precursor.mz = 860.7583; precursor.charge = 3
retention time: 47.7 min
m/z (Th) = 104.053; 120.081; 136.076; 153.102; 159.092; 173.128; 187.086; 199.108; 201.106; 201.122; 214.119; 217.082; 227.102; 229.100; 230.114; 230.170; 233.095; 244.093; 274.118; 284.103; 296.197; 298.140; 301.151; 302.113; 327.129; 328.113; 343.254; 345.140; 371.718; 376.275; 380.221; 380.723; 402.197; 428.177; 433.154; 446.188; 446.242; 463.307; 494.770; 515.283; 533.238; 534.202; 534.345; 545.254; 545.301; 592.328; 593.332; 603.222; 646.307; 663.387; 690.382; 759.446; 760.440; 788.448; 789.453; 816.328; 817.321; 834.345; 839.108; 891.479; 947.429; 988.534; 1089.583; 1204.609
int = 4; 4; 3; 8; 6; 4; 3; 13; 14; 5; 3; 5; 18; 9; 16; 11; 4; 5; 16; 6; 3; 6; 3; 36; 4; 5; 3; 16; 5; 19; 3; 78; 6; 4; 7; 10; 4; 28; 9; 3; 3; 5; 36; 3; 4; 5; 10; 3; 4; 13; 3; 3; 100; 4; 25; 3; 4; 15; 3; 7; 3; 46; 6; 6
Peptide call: DWMTSNVITVTQDTPMPEASK[TMT6plex]
Est. probability: 99%
Modifications: a TMT 6/10/11-plex tag on K21
Molecular formula: C108[13C]4H179N26[15N]O38S2
Precursor error: +3.1 ppm
Explained intensity: 85%
Backbone bonds with an ion: 14 of 20
From protein: CBS domain-containing protein (DQK91_10005, A0A6P1ZHV5)
Protein positions: 5-25
Measured neutral mass: 2579.253 Da
Residues whose order the peaks leave open: D1-W2, S5-V7, T9-Q12
Assigned peaks: immonium M = 104.053; immonium W = 159.092; int TV-CO = 173.128; int TP = 199.108; int PM-CO = 201.106; int TV = 201.122; int NV = 214.119; int DT = 217.082; int PE = 227.102; int PM = 229.100; int TQ = 230.114; cleaved tag = 230.170; int MT = 233.095; int QD = 244.093; a2 = 274.118; b2-H2O = 284.103; int PEA = 298.140; int SNV = 301.151; b2 = 302.113; int TQD-H2O = 327.129; int TQD = 345.140; y5-H2O^2 = 371.718; y1 = 376.275; y5^2 = 380.723; int TSNV = 402.197; b3 = 433.154; int TQDT = 446.188; y6^2 = 446.242; y2 = 463.307; y7^2 = 494.770; b4 = 534.202; y3 = 534.345; b5-H2O = 603.222; y4 = 663.387; y5 = 760.440; b7-H2O = 816.328; b7-NH3 = 817.321; b7 = 834.345; y6 = 891.479; b8 = 947.429; y7 = 988.534; y8 = 1089.583; y9 = 1204.609

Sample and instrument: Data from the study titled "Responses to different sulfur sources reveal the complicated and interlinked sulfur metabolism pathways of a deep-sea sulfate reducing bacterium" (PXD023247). Derived from Oceanidesulfovibrio marinus. Recorded for this sample: run type: fraction series; strain: CS1; material: cells. Proteins were proteolysed with trypsin. Acquisition: HCD on Q Exactive Plus.